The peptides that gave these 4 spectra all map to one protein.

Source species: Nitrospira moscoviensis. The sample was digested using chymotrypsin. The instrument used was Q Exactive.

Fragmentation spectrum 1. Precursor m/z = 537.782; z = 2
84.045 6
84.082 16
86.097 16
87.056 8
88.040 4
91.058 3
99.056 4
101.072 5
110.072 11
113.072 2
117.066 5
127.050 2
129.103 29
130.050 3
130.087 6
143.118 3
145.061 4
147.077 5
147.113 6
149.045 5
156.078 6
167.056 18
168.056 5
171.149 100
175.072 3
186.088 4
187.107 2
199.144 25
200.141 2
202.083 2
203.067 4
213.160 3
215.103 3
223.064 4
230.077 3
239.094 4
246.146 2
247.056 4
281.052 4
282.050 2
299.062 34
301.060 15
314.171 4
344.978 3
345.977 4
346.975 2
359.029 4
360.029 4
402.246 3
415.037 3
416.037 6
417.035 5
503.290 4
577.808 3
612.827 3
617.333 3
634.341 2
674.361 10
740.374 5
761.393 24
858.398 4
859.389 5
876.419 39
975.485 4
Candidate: VVDSGNTRVQ
Certainty: secure, 99%
Alternatives: nothing close
Marked peaks:
84.045 6 imm. Q-NH3
84.082 16 ?
86.097 16 ?
87.056 8 imm. N
88.040 4 imm. D
91.058 3 ?
99.056 4 ?
101.072 5 imm. Q
110.072 11 ?
113.072 2 ?
117.066 5 int(SG-CO)
127.050 2 int(SG-H2O)
129.103 29 ?
130.050 3 y1-NH3
130.087 6 ?
143.118 3 ?
145.061 4 int(SG)
147.077 5 y1
147.113 6 ?
149.045 5 ?
156.078 6 ?
167.056 18 ?
168.056 5 ?
171.149 100 a2
175.072 3 int(DS-CO)
186.088 4 ?
187.107 2 int(VD-CO)
199.144 25 b2
200.141 2 ?
202.083 2 ?
203.067 4 int(DS)
213.160 3 ?
215.103 3 int(VD)
223.064 4 ?
230.077 3 ?
239.094 4 ?
246.146 2 y2
247.056 4 ?
281.052 4 ?
282.050 2 ?
299.062 34 ?
301.060 15 ?
314.171 4 b3
344.978 3 ?
345.977 4 ?
346.975 2 ?
359.029 4 ?
360.029 4 ?
402.246 3 y3
415.037 3 ?
416.037 6 ?
417.035 5 ?
503.290 4 y4
577.808 3 ?
612.827 3 ?
617.333 3 y5
634.341 2 ?
674.361 10 y6
740.374 5 ?
761.393 24 y7
858.398 4 y8-H2O
859.389 5 y8-NH3
876.419 39 y8
975.485 4 y9

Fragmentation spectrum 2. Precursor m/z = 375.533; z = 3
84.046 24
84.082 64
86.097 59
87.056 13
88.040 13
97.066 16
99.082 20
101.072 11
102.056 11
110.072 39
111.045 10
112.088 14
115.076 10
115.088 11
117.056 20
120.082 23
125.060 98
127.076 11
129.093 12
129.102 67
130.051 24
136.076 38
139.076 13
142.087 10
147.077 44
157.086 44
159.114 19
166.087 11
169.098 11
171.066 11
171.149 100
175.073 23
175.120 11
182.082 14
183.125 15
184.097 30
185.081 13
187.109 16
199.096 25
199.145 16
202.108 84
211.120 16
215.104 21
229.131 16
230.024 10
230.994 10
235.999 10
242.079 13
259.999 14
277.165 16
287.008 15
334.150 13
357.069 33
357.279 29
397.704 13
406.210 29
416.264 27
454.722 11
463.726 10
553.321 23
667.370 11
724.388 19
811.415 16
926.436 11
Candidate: VVDSGNHRIQ
Certainty: secure, 99%
Alternatives: nothing close
Marked peaks:
84.046 24 imm. Q-NH3
84.082 64 ?
86.097 59 imm. L/I
87.056 13 imm. N
88.040 13 imm. D
97.066 16 ?
99.082 20 ?
101.072 11 imm. Q
102.056 11 ?
110.072 39 imm. H
111.045 10 ?
112.088 14 imm. R-NH3
115.076 10 ?
115.088 11 ?
117.056 20 ?
120.082 23 ?
125.060 98 ?
127.076 11 ?
129.093 12 ?
129.102 67 ?
130.051 24 y1-NH3
136.076 38 ?
139.076 13 ?
142.087 10 ?
147.077 44 y1
157.086 44 ?
159.114 19 ?
166.087 11 ?
169.098 11 ?
171.066 11 ?
171.149 100 a2
175.073 23 ?
175.120 11 ?
182.082 14 ?
183.125 15 ?
184.097 30 ?
185.081 13 ?
187.109 16 ?
199.096 25 ?
199.145 16 b2
202.108 84 ?
211.120 16 ?
215.104 21 ?
229.131 16 ?
230.024 10 ?
230.994 10 ?
235.999 10 ?
242.079 13 ?
259.999 14 ?
277.165 16 y4^2
287.008 15 ?
334.150 13 ?
357.069 33 ?
357.279 29 ?
397.704 13 y7-NH3^2
406.210 29 y7^2
416.264 27 y3
454.722 11 y8-H2O^2
463.726 10 y8^2
553.321 23 y4
667.370 11 y5
724.388 19 y6
811.415 16 y7
926.436 11 y8

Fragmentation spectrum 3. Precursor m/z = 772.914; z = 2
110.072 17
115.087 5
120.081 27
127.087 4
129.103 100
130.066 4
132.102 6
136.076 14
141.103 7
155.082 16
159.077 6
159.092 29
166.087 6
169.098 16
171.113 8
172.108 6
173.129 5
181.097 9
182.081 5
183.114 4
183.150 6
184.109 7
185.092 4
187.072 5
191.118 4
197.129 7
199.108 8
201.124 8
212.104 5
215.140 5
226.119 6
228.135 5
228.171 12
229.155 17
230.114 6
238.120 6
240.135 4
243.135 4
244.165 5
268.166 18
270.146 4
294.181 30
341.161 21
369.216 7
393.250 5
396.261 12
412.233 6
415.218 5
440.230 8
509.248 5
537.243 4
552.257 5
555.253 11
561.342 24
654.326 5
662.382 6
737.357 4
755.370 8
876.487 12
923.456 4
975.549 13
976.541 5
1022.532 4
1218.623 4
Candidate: AGTPGWVDVTPAVKF
Certainty: probable, 90%
Alternatives: PGWVDVTPAVKFGAT [outside chance, 5%]
The evidence is split between these peptides.
Marked peaks for the first candidate:
110.072 17 ?
115.087 5 ?
120.081 27 imm. F
127.087 4 ?
129.103 100 ?
130.066 4 ?
132.102 6 ?
136.076 14 ?
141.103 7 ?
155.082 16 ?
159.077 6 ?
159.092 29 imm. W
166.087 6 y1
169.098 16 ?
171.113 8 ?
172.108 6 ?
173.129 5 ?
181.097 9 ?
182.081 5 ?
183.114 4 ?
183.150 6 ?
184.109 7 ?
185.092 4 ?
187.072 5 ?
191.118 4 ?
197.129 7 ?
199.108 8 ?
201.124 8 ?
212.104 5 b3-H2O
215.140 5 ?
226.119 6 ?
228.135 5 ?
228.171 12 ?
229.155 17 ?
230.114 6 b3
238.120 6 ?
240.135 4 ?
243.135 4 ?
244.165 5 ?
268.166 18 int(PAV)
270.146 4 int(TPA)
294.181 30 y2
341.161 21 int(PGW)
369.216 7 int(VTPA)
393.250 5 y3
396.261 12 int(PAVK)
412.233 6 ?
415.218 5 int(VDVT)
440.230 8 int(PGWV)
509.248 5 ?
537.243 4 ?
552.257 5 b6-H2O
555.253 11 int(PGWVD)
561.342 24 y5
654.326 5 int(PGWVDV)
662.382 6 y6
737.357 4 ?
755.370 8 ?
876.487 12 y8
923.456 4 ?
975.549 13 y9
976.541 5 ?
1022.532 4 ?
1218.623 4 ?

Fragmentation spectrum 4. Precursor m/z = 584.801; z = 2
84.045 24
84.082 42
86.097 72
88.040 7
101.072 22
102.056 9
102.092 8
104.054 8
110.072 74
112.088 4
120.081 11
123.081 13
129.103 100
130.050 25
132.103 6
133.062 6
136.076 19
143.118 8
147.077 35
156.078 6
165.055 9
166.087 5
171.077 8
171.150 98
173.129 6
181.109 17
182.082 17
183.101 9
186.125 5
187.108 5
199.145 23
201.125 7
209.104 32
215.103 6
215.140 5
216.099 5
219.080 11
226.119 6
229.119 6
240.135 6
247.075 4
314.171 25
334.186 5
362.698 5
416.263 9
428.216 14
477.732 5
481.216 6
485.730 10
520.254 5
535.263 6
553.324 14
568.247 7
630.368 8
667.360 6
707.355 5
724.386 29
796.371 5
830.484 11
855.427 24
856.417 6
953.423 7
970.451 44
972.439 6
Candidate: VVDMGNHRIQ
Certainty: secure, 99%
Alternatives: nothing close
Marked peaks:
84.045 24 imm. Q-NH3
84.082 42 ?
86.097 72 imm. L/I
88.040 7 imm. D
101.072 22 imm. Q
102.056 9 ?
102.092 8 ?
104.054 8 imm. M
110.072 74 imm. H
112.088 4 imm. R-NH3
120.081 11 ?
123.081 13 ?
129.103 100 ?
130.050 25 y1-NH3
132.103 6 ?
133.062 6 ?
136.076 19 ?
143.118 8 ?
147.077 35 y1
156.078 6 ?
165.055 9 ?
166.087 5 ?
171.077 8 ?
171.150 98 a2
173.129 6 ?
181.109 17 ?
182.082 17 ?
183.101 9 ?
186.125 5 ?
187.108 5 int(VD-CO)
199.145 23 b2
201.125 7 ?
209.104 32 ?
215.103 6 int(VD)
215.140 5 ?
216.099 5 ?
219.080 11 int(DM-CO)
226.119 6 ?
229.119 6 ?
240.135 6 ?
247.075 4 int(DM)
314.171 25 b3
334.186 5 y5^2
362.698 5 y6^2
416.263 9 y3
428.216 14 y7^2
477.732 5 ?
481.216 6 ?
485.730 10 y8^2
520.254 5 ?
535.263 6 y9^2
553.324 14 y4
568.247 7 ?
630.368 8 ?
667.360 6 y5
707.355 5 y6-NH3
724.386 29 y6
796.371 5 ?
830.484 11 ?
855.427 24 y7
856.417 6 ?
953.423 7 y8-NH3
970.451 44 y8
972.439 6 ?

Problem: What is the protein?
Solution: Putative NHL repeat protein (NITMOv2_1342, A0A0K2G9Z7).

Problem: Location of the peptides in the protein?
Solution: VVDSGNHRIQ (379-388), AGTPGWVDVTPAVKF (602-616), VVDMGNHRIQ (841-850), VVDSGNTRVQ (949-958).

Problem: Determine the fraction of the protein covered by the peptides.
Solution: Residue count: 45 covered of 989 total (5%).